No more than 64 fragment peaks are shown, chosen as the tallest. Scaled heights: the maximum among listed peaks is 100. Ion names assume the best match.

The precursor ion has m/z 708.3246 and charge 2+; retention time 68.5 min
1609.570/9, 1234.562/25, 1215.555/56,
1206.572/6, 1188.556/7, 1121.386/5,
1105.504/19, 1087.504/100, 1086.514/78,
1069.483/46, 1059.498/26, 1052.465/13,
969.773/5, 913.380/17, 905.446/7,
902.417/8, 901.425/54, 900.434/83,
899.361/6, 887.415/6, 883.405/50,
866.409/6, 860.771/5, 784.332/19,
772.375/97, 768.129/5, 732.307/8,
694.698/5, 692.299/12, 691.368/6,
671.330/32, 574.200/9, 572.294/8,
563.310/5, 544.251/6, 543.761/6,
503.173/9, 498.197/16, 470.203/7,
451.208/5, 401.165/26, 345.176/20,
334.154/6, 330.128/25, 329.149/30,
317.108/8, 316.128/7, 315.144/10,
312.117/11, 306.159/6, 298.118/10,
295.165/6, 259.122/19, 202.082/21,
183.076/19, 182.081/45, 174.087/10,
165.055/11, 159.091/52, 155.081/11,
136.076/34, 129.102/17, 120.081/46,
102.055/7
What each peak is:
182.08,y(1) +Y
329.15,y(2) +F
671.33,y(4) +RW
772.38,y(5) +T
900.43,y(6) +Q
1086.51,y(7) +W
543.76,y(7)++
1215.56,y(8) +E
330.13,b(3) +EAE
451.21,b(7)++
544.25,b(8)++ +W
1234.56,b(9) +F
183.08,b(2)-H2O
312.12,b(3)-H2O
498.20,b(4)-H2O
883.41,b(7)-H2O
1069.48,b(8)-H2O
102.06,a(1)
1206.57,a(9)
298.12,int(EW-H2O)
306.16,int(WF-CO)
315.14,int(WQ)
316.13,int(EW)
334.15,int(WF)
572.29,int(WQTR)
120.08,imm F
136.08,imm Y
159.09,imm W
Assignment: EAEWQTRWFY
Estimated probability: 99%
Calculated monoisotopic mass: 1414.6306 Da | Bonds covered: 8 of 9 | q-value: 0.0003 | Precursor neutral mass: 1414.635 Da

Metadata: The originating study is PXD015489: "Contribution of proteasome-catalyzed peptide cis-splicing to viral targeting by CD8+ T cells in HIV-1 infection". The specimen is from Homo sapiens. Digestion protocol: none (no protease). Acquired on Orbitrap Fusion Lumos.